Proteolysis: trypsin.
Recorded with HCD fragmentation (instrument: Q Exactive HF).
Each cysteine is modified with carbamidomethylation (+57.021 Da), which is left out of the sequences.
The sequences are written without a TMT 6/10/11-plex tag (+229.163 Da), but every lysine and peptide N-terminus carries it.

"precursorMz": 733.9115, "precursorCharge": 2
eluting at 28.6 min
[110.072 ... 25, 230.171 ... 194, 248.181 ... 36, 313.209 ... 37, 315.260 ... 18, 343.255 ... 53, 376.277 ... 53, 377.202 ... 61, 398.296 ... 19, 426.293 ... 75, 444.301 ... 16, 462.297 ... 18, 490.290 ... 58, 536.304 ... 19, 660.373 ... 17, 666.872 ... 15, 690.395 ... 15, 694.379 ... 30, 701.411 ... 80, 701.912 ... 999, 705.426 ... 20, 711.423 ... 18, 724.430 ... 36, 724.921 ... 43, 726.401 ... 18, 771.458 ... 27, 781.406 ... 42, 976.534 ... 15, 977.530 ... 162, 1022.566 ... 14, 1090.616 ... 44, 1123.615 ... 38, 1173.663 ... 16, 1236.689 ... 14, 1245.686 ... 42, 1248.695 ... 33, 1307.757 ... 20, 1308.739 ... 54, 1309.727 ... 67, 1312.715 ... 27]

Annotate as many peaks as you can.
y1: 376.277
y2: 536.304
y4: 694.379
y5: 781.406
y7: 977.530
y8: 1090.616
b1: 377.202
b2: 490.290
b2-CH4SO: 426.293
a2: 462.297
precursor-CH4SO^2+: 701.912
intact tag: 230.171

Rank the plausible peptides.
M[Oxidation]LPVSGTCK
Estimated confidence: firm, 99%

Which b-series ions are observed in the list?
b1 and b2.

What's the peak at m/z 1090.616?
m/z: 1090.616 | Ion: y8 | Description: the last 8 residues (LPVSGTCK), charge 1+

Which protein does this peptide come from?
THUMP domain containing 1 (AABR07005588.1, A0ABK0LET2), residues 162 to 170; it is shared, with other genes numbering 1.

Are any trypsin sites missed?
Missed cleavages: none.